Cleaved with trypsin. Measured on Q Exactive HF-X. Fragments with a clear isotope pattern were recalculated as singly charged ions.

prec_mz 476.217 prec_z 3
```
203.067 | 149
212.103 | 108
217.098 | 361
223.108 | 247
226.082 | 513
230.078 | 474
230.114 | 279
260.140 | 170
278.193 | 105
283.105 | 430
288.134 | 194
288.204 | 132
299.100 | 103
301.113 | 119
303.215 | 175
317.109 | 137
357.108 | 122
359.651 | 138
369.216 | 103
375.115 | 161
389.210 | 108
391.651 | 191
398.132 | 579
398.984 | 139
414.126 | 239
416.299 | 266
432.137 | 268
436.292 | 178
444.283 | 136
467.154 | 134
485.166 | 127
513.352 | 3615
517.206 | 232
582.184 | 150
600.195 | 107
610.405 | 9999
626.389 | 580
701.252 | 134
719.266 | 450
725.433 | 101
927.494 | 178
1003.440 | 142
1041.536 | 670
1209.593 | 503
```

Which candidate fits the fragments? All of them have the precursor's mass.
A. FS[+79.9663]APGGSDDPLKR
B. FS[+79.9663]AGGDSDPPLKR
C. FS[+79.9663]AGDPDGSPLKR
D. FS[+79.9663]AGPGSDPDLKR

Choose B, FS[+79.9663]AGGDSDPPLKR.

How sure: 99%
Assigned peaks: internal DS 203.067 | b2-H3PO4 217.098 | internal GGD 230.078 | b3-H3PO4 288.134 | internal AGGD 301.113 | y2 303.215 | internal GGDS 317.109 | internal GDSD 375.115 | y3 416.299 | internal PPLK 436.292 | y4 513.352 | b6-H3PO4 517.206 | y5 610.405 | b8-H3PO4 719.266 | y6 725.433 | y8 927.494 | y10 1041.536